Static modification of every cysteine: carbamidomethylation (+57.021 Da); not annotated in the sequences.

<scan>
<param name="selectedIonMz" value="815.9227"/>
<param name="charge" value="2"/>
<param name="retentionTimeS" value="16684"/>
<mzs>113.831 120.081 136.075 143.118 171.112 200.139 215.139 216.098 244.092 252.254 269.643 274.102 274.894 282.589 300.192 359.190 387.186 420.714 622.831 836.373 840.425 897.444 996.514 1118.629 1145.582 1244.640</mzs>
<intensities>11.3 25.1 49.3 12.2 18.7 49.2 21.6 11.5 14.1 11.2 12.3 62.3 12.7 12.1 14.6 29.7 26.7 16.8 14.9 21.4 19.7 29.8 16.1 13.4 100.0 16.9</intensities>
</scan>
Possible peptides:
* SEGIVPLVCALACNK (90%)
Mods: only the fixed ones | Precursor error: +5.5 ppm | Share of listed intensity explained: 42% | Bonds covered: 4 of 14 | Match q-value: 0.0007 | Source protein: Ran-GTPase activating protein 1 C-terminal domain-containing protein (TRIADDRAFT_56415, B3RY26) | Location: 218-232 | Neutral mass: 1629.831 Da | Order taken from the database: S1-G3, P6-V8, C9-K15
Marked peaks:
m/z 274.102: b3
m/z 359.190: a4
m/z 387.186: b4
m/z 622.831: y11++
m/z 836.373: y7
m/z 1145.582: y10
m/z 1244.640: y11

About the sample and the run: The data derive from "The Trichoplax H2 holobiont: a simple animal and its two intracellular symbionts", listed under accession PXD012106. Material from Trichoplax sp. H2 was analysed. The digest was prepared with trypsin. Spectra from Q Exactive, fragmentation method HCD.